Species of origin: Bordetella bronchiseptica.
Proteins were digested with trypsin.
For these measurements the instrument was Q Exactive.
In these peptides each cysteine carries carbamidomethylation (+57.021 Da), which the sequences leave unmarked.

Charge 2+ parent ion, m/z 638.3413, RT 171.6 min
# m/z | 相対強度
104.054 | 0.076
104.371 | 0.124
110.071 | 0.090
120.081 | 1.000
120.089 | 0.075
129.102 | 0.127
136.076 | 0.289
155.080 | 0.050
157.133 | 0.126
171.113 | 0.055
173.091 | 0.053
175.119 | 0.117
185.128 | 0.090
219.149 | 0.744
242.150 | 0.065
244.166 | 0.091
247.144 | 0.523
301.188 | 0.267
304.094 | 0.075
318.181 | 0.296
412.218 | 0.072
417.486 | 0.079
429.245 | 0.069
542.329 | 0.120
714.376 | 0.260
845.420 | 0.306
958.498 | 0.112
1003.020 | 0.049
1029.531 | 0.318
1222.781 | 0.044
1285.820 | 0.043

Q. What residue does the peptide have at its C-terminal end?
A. Lysine, symbol K.

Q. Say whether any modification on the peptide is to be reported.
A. None to report.

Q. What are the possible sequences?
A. FVALMGDLQGPK
Certainty: secure, 99%

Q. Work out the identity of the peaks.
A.
| m/z | ion |
|---|---|
| 244.166 | y2 |
| 301.188 | y3 |
| 429.245 | y4 |
| 542.329 | y5 |
| 714.376 | y7 |
| 845.420 | y8 |
| 958.498 | y9 |
| 1029.531 | y10 |
| 247.144 | b2 |
| 318.181 | b3 |
| 129.102 | y1-H2O |
| 412.218 | y4-NH3 |
| 219.149 | a2 |
| 155.080 | GP internal |
| 157.133 | AL-CO internal |
| 171.113 | VA internal |
| 185.128 | AL internal |
| 242.150 | LQ internal |
| 304.094 | MGD internal |
| 104.054 | immonium M |
| 120.081 | immonium F |

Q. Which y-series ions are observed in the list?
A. y2, y3, y4, y5, y7, y8, y9 and y10.